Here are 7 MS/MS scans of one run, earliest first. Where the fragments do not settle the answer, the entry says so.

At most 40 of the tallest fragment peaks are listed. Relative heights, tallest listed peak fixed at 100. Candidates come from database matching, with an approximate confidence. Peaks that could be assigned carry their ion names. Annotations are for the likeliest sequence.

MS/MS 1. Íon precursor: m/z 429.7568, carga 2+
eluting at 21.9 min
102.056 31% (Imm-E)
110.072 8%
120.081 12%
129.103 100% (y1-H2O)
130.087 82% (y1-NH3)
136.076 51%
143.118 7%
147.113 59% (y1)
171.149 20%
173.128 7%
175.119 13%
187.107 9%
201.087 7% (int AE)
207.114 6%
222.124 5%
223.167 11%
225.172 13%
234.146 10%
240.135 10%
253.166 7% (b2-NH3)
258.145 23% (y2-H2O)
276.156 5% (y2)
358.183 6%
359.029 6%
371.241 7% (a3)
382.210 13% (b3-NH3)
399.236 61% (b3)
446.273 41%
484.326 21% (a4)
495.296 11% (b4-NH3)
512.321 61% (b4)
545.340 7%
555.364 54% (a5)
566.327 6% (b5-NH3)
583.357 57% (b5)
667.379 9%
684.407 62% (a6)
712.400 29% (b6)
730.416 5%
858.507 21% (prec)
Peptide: RLELAEK - medium, 80%

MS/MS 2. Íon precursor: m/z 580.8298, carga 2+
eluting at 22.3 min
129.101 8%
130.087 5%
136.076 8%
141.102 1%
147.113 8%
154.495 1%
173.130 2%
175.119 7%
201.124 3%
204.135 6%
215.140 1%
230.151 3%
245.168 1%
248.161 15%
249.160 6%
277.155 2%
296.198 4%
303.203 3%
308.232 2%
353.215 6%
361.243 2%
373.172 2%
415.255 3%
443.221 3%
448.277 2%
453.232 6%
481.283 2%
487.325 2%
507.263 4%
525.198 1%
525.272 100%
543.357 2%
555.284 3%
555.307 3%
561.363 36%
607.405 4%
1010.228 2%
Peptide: no confident match

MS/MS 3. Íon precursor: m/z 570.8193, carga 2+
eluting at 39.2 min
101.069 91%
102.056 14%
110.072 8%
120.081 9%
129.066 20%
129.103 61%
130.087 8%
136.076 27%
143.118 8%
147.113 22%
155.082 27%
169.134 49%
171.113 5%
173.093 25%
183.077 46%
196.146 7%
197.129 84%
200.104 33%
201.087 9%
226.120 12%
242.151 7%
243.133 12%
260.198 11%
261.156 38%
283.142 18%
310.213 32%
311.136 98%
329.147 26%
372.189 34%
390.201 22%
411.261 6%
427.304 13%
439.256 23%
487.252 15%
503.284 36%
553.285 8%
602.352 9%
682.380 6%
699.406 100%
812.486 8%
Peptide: none found

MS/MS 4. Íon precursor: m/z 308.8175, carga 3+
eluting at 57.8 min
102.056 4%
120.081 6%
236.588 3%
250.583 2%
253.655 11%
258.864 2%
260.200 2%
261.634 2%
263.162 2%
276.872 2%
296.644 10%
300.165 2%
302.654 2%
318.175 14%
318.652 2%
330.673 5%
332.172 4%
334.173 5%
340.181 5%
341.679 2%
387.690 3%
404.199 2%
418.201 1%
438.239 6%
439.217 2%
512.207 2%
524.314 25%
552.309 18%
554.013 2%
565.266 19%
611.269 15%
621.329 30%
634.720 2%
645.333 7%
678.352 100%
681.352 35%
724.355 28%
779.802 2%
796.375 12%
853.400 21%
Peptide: no confident match

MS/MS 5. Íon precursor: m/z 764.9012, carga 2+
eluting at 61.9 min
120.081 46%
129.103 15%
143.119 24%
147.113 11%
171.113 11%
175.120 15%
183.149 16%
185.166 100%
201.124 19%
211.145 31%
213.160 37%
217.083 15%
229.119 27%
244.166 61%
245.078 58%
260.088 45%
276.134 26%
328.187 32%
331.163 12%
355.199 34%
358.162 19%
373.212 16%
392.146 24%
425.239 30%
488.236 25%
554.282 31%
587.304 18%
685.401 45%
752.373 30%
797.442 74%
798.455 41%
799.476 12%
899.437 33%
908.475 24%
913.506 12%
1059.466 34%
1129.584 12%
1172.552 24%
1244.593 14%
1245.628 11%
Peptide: no reliable match
A peptide near this m/z would explain some peaks: SGDVLC[Carbamidomethyl]FGGFTTNR (2+), giving y1 (175.120), b3 (260.088), y7 (752.373), y8 (899.437), y9 (1059.466), y10 (1172.552)

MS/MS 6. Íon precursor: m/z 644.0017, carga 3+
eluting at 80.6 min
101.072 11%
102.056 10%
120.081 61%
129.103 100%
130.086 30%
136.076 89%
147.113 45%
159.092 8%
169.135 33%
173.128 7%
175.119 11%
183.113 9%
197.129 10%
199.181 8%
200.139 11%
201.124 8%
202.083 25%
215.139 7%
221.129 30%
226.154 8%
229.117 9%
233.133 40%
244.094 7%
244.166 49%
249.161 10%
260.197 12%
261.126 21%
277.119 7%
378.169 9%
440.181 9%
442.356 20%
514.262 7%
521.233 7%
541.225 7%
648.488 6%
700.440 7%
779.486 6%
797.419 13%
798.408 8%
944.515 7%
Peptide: none found

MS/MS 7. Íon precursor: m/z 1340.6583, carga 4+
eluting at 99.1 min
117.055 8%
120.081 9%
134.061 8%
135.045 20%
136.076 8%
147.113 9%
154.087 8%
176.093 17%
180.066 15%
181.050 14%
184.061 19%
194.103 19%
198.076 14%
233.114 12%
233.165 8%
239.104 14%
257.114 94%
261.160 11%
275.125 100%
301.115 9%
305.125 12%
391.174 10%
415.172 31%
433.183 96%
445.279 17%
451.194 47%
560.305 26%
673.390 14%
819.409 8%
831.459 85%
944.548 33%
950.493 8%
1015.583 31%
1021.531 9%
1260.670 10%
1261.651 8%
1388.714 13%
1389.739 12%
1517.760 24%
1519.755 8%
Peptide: none found

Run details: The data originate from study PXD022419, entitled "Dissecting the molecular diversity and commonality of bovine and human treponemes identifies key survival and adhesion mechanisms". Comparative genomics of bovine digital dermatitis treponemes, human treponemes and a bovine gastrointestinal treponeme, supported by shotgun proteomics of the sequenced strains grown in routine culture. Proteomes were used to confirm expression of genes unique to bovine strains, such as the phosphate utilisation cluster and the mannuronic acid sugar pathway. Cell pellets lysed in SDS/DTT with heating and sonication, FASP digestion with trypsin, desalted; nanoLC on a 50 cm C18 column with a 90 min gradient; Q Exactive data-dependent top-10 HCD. Sample details: organism: Treponema sp. T19; material: cell pellet. The peptides result from digestion with trypsin. Data were collected on Q Exactive.